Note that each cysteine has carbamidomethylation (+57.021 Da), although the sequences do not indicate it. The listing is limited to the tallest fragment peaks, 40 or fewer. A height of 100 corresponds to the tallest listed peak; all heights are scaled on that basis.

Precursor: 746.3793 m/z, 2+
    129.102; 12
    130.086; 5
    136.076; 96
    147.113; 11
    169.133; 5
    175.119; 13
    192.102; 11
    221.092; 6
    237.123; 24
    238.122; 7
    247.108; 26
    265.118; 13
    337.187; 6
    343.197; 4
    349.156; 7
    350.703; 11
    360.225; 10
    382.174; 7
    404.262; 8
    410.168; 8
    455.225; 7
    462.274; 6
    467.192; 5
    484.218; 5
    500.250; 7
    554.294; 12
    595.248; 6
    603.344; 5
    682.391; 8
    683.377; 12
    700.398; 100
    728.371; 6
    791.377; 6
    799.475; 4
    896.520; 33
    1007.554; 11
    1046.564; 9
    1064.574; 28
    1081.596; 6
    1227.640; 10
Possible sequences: {"YTYGQ[Ammonia-loss]PVPGSVNVK": "75%"}
What each peak is:
    129.102; 12 "y1-H2O"
    130.086; 5 "y1-NH3"
    136.076; 96 "imm Y"
    147.113; 11 "y1"
    169.133; 5 "n/a"
    175.119; 13 "n/a"
    192.102; 11 "n/a"
    221.092; 6 "int YG"
    237.123; 24 "a2"
    238.122; 7 "n/a"
    247.108; 26 "b2-H2O"
    265.118; 13 "b2"
    337.187; 6 "n/a"
    343.197; 4 "y3-NH3"
    349.156; 7 "n/a"
    350.703; 11 "y7 2+"
    360.225; 10 "y3"
    382.174; 7 "n/a"
    404.262; 8 "n/a"
    410.168; 8 "b3-H2O"
    455.225; 7 "int PGSVN"
    462.274; 6 "n/a"
    467.192; 5 "b4-H2O"
    484.218; 5 "n/a"
    500.250; 7 "n/a"
    554.294; 12 "int PGSVNV"
    595.248; 6 "n/a"
    603.344; 5 "y6"
    682.391; 8 "y7-H2O"
    683.377; 12 "y7-NH3"
    700.398; 100 "y7"
    728.371; 6 "n/a"
    791.377; 6 "n/a"
    799.475; 4 "n/a"
    896.520; 33 "y9"
    1007.554; 11 "y10"
    1046.564; 9 "y11-H2O"
    1064.574; 28 "y11"
    1081.596; 6 "n/a"
    1227.640; 10 "y12"

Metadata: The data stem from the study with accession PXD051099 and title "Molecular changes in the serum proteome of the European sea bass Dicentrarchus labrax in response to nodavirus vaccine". Sample from Dicentrarchus labrax. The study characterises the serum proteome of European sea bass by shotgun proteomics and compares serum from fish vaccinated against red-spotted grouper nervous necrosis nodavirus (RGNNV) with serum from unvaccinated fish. Sample details: material: blood serum. Digestion protease: trypsin. These spectra were measured on Orbitrap Exploris 480.